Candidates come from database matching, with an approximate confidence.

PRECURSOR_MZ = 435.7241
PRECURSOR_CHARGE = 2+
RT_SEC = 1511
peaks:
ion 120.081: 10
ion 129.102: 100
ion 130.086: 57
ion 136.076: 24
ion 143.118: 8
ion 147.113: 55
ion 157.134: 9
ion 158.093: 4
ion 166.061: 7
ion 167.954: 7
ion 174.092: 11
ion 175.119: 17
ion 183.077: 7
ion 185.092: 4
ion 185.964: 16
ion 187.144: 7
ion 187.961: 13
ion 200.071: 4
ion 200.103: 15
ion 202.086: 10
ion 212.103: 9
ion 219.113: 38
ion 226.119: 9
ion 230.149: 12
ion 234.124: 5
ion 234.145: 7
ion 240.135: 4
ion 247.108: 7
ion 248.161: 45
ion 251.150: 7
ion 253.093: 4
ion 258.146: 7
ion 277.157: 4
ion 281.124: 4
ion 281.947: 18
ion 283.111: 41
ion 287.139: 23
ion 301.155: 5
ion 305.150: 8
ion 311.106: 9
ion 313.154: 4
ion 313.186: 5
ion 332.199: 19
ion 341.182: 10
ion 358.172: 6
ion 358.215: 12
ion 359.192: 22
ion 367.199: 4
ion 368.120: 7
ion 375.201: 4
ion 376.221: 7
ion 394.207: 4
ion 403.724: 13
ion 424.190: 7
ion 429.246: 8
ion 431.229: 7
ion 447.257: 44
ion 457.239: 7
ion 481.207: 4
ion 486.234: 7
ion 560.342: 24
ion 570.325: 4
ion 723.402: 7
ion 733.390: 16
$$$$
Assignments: 147.113 y1; 248.161 y2; 376.221 y3; 447.257 y4; 560.342 y5; 723.402 y6; 311.106 b2; 424.190 b3; 129.102 y1-H2O; 130.086 y1-NH3; 230.149 y2-H2O; 359.192 y3-NH3; 429.246 y4-H2O; 247.108 b2-CH4SO; 431.229 b4-CH4SO; 283.111 a2; 403.724 prec-CH4SO++; 200.103 internal-AQ; 277.157 internal-YL; 313.186 internal-LAQ; 136.076 imm(Y)
Peptide call: M[+15.9949]YLAQTK [0.99]
Modifications: oxidation on M1
Elemental formula: C38H63N9O12S
Calculated monoisotopic mass: 869.4317 Da
Precursor mass error: +2.2 ppm
Explained intensity: 57%
Backbone bonds with an ion: 6 of 6

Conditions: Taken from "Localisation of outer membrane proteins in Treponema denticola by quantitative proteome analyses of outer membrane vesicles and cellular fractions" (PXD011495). Organism(s): Treponema denticola ATCC 35405. Enzyme used for proteolysis: trypsin. MS2 spectra: HCD, acquired on Q Exactive.